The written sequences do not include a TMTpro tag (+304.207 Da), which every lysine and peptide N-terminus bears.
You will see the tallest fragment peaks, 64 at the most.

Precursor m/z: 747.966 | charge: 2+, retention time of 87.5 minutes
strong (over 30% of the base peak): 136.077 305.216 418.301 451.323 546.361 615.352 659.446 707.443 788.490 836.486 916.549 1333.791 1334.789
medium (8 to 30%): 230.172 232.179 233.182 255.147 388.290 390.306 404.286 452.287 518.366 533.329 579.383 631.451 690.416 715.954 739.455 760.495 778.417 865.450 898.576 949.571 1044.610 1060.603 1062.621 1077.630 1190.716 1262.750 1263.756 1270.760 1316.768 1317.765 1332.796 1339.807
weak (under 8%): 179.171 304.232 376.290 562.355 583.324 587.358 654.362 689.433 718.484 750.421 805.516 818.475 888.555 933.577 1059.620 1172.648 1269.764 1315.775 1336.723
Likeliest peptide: LQLEQQK
P(correct): 0.99
Alternatives: none in contention
Modified residues: only the fixed ones
Formula: C54[13C]14H117N13[15N]4O19
Matched intensity: 48%
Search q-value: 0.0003
Source protein: Myocardin-related transcription factor A (Mrtfa, Q8K4J6)
Residues the ladder does not order: none
Matched peaks:
546.361 b_2
418.301 b_1
788.490 b_4
451.323 y_1
305.216 tag ion
836.486 y_4
659.446 b_3
916.549 b_5
707.443 y_3
579.383 y_2
949.571 y_5
1077.630 y_6
390.306 a_1
1044.610 b_6
690.416 y_3-NH3
1060.603 y_6-NH3
631.451 a_3
739.455 precursor-NH3++
518.366 a_2
760.495 a_4
562.355 y_2-NH3
888.555 a_5
818.475 y_4-H2O
1059.620 y_6-H2O
689.433 y_3-H2O

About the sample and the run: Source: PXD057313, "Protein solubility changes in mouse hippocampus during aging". Sample: Mus musculus. Conditions of this sample: run type: fraction series; material: hippocampus; fraction: 1. The proteins underwent trypsin digestion. The fragmentation method was HCD, and the measurements were made on Orbitrap Exploris 480.